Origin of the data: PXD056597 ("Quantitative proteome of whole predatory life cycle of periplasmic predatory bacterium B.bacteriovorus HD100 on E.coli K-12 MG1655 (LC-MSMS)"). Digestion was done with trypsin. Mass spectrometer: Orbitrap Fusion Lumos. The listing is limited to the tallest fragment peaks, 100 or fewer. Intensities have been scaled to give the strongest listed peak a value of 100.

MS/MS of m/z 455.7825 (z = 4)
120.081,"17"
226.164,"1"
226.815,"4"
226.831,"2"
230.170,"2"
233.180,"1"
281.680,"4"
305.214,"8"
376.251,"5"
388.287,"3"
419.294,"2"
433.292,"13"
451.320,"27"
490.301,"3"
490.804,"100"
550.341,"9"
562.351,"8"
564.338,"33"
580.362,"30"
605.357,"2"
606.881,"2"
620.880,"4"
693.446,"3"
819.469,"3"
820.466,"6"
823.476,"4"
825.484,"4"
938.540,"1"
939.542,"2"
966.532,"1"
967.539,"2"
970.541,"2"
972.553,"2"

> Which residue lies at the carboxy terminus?
K, that is, lysine.

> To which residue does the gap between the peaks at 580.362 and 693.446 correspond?
That is a gap of 113.084, so it matches leucine or isoleucine (L/I) (residue mass 113.084).

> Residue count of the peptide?
8 residues.

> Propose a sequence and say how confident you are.
[TMTpro]-AGK[TMTpro]DFLEK[TMTpro]
Confidence: 0.99

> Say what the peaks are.
immonium F at 120.081 | y1 2+ at 226.164 | y2-H2O 2+ at 281.680 | intact tag at 305.214 | b1 at 376.251 | b3 2+ at 433.292 | y1 at 451.320 | b4 2+ at 490.804 | y2-H2O at 562.351 | b5 2+ at 564.338 | y2 at 580.362 | internal GK[TMTpro]D at 605.357 | b6 2+ at 620.880 | y3 at 693.446

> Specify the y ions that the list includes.
y1, y2 and y3.

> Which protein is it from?
Peptidyl-prolyl cis-trans isomerase (fkpA, Q6MK44), residues 101 to 108.

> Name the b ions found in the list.
b1, b3, b4, b5 and b6.